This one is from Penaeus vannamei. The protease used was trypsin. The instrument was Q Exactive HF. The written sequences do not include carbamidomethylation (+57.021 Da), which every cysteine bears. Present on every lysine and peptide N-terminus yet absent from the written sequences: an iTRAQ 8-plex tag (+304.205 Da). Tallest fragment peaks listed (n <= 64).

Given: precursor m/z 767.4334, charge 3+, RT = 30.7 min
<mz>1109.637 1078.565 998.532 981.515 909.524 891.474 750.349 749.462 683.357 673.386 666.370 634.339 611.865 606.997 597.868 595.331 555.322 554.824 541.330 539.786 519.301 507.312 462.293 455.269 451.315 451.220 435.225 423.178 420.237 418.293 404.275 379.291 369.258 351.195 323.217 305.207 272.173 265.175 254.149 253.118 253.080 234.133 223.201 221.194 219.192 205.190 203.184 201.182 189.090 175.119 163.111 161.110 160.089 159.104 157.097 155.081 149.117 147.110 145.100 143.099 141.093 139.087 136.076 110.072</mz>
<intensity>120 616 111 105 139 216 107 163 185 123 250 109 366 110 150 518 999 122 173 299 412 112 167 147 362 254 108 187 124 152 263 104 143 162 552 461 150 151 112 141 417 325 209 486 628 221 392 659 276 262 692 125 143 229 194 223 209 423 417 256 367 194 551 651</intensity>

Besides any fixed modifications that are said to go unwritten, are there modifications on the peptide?
Negative.

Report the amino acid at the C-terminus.
R, arginine.

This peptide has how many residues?
16 residues in total.

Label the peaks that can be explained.
175.119 = y1+ +R | 272.173 = y2+ +P | 595.331 = y5+ +HSV | 981.515 = y9+ | 1078.565 = y10+ +P | 539.786 = y10++ | 369.258 = b1++ +K | 462.293 = b3++ +GE | 1109.637 = b5+ +GE | 555.322 = b5++ | 611.865 = b6++ +I | 110.072 = imm H

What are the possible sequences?
KGEGEIPGLTDHSVPR
Certainty: confident, 99%

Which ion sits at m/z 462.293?
The ion b3++ accounts for m/z 462.293: the first 3 residues (KGE), charge 2+.